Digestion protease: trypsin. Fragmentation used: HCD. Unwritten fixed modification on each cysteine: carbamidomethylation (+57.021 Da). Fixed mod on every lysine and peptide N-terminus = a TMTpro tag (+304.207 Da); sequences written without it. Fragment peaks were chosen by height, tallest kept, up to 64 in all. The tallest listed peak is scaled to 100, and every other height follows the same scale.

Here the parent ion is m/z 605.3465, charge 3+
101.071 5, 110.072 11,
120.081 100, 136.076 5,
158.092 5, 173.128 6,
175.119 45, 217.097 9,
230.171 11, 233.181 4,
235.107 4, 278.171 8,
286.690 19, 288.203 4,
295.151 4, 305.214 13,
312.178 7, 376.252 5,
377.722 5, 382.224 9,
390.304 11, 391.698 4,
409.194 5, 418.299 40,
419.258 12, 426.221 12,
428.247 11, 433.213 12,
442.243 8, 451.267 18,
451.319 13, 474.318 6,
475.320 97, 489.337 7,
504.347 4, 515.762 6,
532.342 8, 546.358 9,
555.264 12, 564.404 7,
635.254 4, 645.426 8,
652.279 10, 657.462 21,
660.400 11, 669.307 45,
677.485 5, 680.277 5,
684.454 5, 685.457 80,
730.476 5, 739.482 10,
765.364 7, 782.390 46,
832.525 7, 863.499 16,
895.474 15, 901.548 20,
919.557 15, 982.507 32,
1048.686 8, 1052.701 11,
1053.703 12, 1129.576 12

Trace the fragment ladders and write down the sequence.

The 3+ precursor at m/z 605.3465 corresponds to a neutral mass of 1813.018 Da.

From a start of water plus a proton (19.018), the y ions read from the C-terminal end:
y1 175.119: +156.101 = R
y2 312.178: +137.059 = H
y3 426.221: +114.043 = N
y4 555.264: +129.043 = E
y5 669.307: +114.043 = N
y6 782.390: +113.083 = L/I
y7 895.474: +113.084 = L/I
y8 982.507: +87.033 = S
y9 1129.576: +147.069 = F
Taking the last y ion from MH+ leaves 684.45 = an open gap

b ladder as read from the N-terminus, with a proton (1.007) as the base:
b1 418.299: +417.292 = L/I with the terminal +304.21
b2 475.320: +57.021 = G
b4 685.457: +210.137 = a gap, perhaps L/I + P
b5 832.525: +147.068 = F
b6 919.557: +87.032 = S

So far the sequence reads LG(210.137 Da)FSLLNENHR, with masses in place of the unread parts. L stands for leucine or isoleucine, which have the same mass.

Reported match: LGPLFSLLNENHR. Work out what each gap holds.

210.137 = PL (calculated 210.137)
The whole peptide comes to 1813.017 Da, against 1813.018 measured.

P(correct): 99%
Explained peaks: imm H 110.072, imm F 120.081, y(1)-NH3 158.092, y(1) 175.119, int. FS-H2O 217.097, int. FS 235.107, y(2)-NH3 295.151, tag ion 305.214, y(2) 312.178, a(1) 390.304, y(6)^2+ 391.698, y(3)-NH3 409.194, b(1) 418.299, y(3) 426.221, b(2) 475.320, y(4) 555.264, y(5)-NH3 652.279, a(4) 657.462, y(5) 669.307, b(4) 685.457, y(6)-NH3 765.364, y(6) 782.390, b(5) 832.525, y(7) 895.474, b(6)-H2O 901.548, b(6) 919.557, y(8) 982.507, y(9) 1129.576